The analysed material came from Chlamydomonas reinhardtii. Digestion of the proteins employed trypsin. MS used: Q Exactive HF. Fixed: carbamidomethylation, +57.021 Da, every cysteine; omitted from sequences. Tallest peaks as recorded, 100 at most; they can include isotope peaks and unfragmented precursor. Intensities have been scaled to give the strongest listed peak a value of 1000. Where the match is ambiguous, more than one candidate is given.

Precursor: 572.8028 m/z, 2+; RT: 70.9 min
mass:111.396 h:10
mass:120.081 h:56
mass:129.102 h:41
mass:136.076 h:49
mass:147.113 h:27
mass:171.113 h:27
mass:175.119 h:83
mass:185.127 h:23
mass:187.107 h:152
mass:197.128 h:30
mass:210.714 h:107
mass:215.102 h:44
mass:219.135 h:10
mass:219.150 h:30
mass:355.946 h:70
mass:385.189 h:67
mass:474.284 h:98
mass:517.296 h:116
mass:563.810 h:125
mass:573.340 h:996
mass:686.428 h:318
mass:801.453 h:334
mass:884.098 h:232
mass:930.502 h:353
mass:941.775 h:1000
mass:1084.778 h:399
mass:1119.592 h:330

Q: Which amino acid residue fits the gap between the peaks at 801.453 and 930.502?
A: The difference is 129.049, which corresponds to glutamate (E), residue mass 129.043.

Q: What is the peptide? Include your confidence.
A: DVEDLVLWR [confident]

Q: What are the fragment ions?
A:
y1 175.119
y3 474.284
y5 686.428
y6 801.453
y7 930.502
b2 215.102
a2 187.107

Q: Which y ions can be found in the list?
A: y1, y3, y5, y6 and y7.

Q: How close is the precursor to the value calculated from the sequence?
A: Theoretical m/z = 572.8035, thus error = -1.2 ppm.

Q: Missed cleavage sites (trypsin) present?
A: Missed sites: 0.

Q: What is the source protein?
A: Reticulon-like protein (CHLRE_06g308950v5, A0A2K3DRI8), residues 18 to 26.